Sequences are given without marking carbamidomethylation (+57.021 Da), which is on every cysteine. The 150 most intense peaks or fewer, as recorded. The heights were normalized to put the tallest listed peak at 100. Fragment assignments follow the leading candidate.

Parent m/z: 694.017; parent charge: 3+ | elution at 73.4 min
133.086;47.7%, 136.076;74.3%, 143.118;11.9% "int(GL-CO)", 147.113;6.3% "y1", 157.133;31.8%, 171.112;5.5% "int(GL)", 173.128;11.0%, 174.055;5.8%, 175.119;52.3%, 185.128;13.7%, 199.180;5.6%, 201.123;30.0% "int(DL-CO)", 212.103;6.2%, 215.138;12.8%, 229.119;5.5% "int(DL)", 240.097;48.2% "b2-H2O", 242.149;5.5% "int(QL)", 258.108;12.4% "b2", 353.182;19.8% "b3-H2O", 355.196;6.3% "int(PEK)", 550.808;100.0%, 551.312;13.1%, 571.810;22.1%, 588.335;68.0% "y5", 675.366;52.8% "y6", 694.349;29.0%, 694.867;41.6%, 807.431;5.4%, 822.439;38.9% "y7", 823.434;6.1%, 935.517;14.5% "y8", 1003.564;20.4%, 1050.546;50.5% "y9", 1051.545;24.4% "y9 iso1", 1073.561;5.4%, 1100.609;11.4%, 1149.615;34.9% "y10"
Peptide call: EQLQDM(ox)GLVDLFSPEKSK
Estimated confidence: probable
Theoretical neutral mass: 2079.0194 Da; Share of listed intensity explained: 46%; Cleavages seen: 8 of 17; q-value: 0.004; Neutral mass: 2079.029 Da

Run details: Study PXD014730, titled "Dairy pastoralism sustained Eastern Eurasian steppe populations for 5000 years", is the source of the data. Ancient dental calculus from individuals at archaeological sites in the Eastern Eurasian steppe was analysed by shotgun proteomics to detect dietary milk proteins. The aim was to date the onset of ruminant and horse dairying across about 5000 years. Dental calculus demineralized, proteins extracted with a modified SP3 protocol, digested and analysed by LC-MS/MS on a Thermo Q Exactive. Conditions of this sample: organism: Homo sapiens (ancient); material: dental calculus; extract: demineralized, SP3 protein extraction. Digested with trypsin. Mass spectrometer used: Q Exactive.